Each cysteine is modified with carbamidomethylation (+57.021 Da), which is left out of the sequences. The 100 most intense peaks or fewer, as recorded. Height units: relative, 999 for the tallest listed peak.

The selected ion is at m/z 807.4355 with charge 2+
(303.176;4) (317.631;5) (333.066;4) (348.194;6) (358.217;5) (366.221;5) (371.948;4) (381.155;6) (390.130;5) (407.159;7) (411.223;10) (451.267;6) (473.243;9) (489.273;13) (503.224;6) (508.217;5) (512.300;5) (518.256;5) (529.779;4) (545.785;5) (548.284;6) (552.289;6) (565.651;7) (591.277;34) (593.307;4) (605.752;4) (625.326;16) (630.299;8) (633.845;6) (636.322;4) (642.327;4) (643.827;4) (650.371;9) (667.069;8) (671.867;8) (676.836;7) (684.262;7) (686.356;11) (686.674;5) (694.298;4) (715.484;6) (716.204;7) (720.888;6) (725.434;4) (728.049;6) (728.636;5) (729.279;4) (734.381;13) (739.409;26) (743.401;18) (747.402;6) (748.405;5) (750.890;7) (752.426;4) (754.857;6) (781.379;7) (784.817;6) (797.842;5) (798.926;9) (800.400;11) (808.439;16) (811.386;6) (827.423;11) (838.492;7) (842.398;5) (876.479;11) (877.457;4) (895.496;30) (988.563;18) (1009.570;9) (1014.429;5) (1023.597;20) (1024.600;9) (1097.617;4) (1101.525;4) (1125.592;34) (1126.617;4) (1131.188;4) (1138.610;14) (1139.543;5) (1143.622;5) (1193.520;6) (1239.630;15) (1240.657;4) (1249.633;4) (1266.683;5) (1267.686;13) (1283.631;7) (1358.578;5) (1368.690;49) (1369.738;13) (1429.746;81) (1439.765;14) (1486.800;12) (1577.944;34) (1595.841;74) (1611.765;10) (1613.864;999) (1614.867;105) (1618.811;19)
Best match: LAYQDKGVLHNEVK
Confidence in the match: firm
PTMs: none
Calculated monoisotopic mass: 1612.8573 Da
Precursor mass error: -0.5 ppm
Share of listed intensity explained: 72%
Protein match: Proteoglycan 4 (PRG4, Q92954)
Residues: 1325-1338
Neutral mass: 1612.856 Da
Order not fixed by the main ion series: none
Explained peaks:
ion	m/z
b3	348.194
int(YQD)	407.159
y7-NH3^2	411.223
y4	489.273
y9^2	512.300
b5	591.277
y11-NH3^2	625.326
y11^2	633.845
b13^2	734.381
y6	739.409
y13^2	750.890
prec-NH3^2	798.926
y7	838.492
y8	895.496
b9	988.563
y9	1023.597
y9 isotope	1024.600
a10	1097.617
b10	1125.592
y10	1138.610
b11	1239.630
y11-NH3	1249.633
y11	1266.683
b12	1368.690
y12	1429.746
prec	1613.864
prec isotope	1614.867

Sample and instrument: Biological source: Homo sapiens. Leaflet tissue homogenised in T-PER with protease inhibitors, acetone precipitation, urea, DTT/iodoacetamide, trypsin digestion, C18 ZipTip desalting; nanoUHPLC C18 (Bruker Fifteen column), timsTOF Pro DDA-PASEF, positive mode. Cleaved with trypsin.